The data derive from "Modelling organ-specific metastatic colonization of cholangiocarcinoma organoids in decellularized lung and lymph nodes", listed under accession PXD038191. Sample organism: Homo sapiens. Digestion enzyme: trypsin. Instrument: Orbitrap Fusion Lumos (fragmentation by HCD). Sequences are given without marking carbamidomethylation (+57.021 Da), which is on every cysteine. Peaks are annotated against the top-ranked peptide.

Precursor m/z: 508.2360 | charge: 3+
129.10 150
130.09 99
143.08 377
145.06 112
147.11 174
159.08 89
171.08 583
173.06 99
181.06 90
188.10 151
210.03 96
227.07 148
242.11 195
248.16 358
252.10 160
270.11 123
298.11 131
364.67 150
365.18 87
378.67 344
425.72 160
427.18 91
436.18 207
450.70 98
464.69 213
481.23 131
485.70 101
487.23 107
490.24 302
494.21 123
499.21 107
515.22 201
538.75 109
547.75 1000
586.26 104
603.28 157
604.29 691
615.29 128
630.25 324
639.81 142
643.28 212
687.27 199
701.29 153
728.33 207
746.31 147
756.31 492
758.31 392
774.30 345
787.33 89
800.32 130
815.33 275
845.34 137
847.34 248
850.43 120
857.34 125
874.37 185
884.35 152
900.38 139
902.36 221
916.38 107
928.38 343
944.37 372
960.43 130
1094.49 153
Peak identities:
| m/z | ion |
|---|---|
| 147.11 | y1 |
| 248.16 | y2 |
| 850.43 | y7 |
| 425.72 | y7²⁺ |
| 490.24 | y8²⁺ |
| 1094.49 | y9 |
| 547.75 | y9²⁺ |
| 604.29 | y10²⁺ |
| 639.81 | y11²⁺ |
| 129.10 | y1-H2O |
| 130.09 | y1-NH3 |
| 481.23 | y8-H2O²⁺ |
| 538.75 | y9-H2O²⁺ |
| 227.07 | b2-H2O |
| 298.11 | b3-H2O |
| 756.31 | b7-H2O |
Candidate: EDALN[Deamidated]ETRESETK
ID confidence: 99%
Modifications: deamidation on N5
Mass error: +4.4 ppm
Cleavages seen: 7 of 12
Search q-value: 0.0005
Stretches of unproven order: E1-D2, T7-E11